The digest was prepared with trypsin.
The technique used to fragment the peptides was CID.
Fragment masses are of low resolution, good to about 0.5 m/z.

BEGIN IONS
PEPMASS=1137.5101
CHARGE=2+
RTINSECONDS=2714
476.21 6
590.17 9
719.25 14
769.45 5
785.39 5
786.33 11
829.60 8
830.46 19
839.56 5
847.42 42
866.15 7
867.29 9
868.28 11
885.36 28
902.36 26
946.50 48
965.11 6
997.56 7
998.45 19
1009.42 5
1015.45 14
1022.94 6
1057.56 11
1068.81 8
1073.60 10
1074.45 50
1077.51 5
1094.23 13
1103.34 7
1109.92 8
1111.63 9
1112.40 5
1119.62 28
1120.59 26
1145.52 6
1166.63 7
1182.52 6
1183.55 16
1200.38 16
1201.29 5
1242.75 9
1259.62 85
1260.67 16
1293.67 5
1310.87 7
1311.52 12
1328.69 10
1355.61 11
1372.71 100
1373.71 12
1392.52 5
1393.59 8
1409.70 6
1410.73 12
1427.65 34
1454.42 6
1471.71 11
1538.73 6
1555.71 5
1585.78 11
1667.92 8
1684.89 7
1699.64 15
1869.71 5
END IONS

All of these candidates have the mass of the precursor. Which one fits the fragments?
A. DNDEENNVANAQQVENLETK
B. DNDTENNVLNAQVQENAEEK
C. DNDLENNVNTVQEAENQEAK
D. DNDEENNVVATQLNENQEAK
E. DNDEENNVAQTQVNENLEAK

Answer: B, DNDTENNVLNAQVQENAEEK.

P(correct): 99%
Marked peaks: 476.21 y4+ | 590.17 y5+ | 719.25 y6+ | 785.39 b7-H2O+ | 786.33 b7-NH3+ | 830.46 y7-NH3+ | 847.42 y7+ | 885.36 b8-NH3+ | 902.36 b8+ | 946.50 y8+ | 997.56 b9-H2O+ | 998.45 b9-NH3+ | 1015.45 b9+ | 1022.94 y18++ | 1057.56 y9-NH3+ | 1074.45 y9+ | 1145.52 y10+ | 1182.52 b11-H2O+ | 1183.55 b11-NH3+ | 1200.38 b11+ | 1201.29 b11+ M+1 | 1259.62 y11+ | 1260.67 y11+ M+1 | 1311.52 b12-NH3+ | 1328.69 b12+ | 1355.61 y12-NH3+ | 1372.71 y12+ | 1373.71 y12+ M+1 | 1409.70 b13-H2O+ | 1427.65 b13+ | 1471.71 y13+ | 1538.73 b14-NH3+ | 1555.71 b14+ | 1585.78 y14+ | 1684.89 b15+ | 1869.71 b17+